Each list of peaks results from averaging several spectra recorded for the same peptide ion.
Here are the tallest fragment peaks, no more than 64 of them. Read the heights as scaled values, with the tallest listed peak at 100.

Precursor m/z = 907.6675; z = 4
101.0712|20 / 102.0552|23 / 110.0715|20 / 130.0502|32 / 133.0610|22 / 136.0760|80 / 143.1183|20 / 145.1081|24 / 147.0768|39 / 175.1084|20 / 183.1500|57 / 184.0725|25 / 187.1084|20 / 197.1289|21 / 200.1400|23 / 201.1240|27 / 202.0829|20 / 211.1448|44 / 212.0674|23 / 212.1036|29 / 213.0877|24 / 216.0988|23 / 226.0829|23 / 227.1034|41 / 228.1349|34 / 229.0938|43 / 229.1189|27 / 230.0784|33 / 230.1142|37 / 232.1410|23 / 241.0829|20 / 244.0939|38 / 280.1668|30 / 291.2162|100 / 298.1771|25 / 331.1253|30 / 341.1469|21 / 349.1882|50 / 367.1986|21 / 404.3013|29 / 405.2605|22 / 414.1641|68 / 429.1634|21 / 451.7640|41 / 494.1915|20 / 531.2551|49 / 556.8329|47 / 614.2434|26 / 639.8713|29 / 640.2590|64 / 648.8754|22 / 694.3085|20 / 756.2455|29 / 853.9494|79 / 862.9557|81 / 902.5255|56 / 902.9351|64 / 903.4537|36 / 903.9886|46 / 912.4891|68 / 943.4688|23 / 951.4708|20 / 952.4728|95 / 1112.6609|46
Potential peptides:
  (+144.10)-SPSDVK(+144.10)PLPS(+79.97)PDTDVPLSSVEIENPETS(+79.97)DQ	possible, 45%
  (+144.10)-SPSDVK(+144.10)PLPS(+79.97)PDTDVPLSSVEIENPET(+79.97)SDQ	unlikely, 10%
  (+144.10)-SPSDVK(+144.10)PLPSPDTDVPLSS(+79.97)VEIENPETS(+79.97)DQ	unlikely, 5%
  (+144.10)-SPSDVK(+144.10)PLPSPDTDVPLS(+79.97)SVEIENPETS(+79.97)DQ	unlikely, 5%
Positional isomers that this scan does not fully resolve.
Identified fragments for the leading candidate: 952.4728 (b15^2+), 853.9494 (b14-H3PO4^2+), 902.9351 (b14^2+), 902.5255 (b6), 531.2551 (b4), 556.8329 (b8^2+), 1112.6609 (b8), 451.7640 (b6^2+), 147.0768 (y1), 244.0939 (y2-H2O), 130.0502 (y1-NH3), 331.1253 (y3-H3PO4), 280.1668 (internal-PLS-H2O), 756.2455 (y6), 639.8713 (b10-H3PO4^2+), 298.1771 (internal-PLS), 145.1081 (intact tag), 943.4688 (b15-H2O^2+), 102.0552 (imm(E)), 232.1410 (b1), 341.1469 (internal-ENP), 429.1634 (internal-PDTD), 101.0712 (imm(Q))

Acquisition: Organism of origin: Plasmodium falciparum. Tandem mass spectra were obtained by HCD.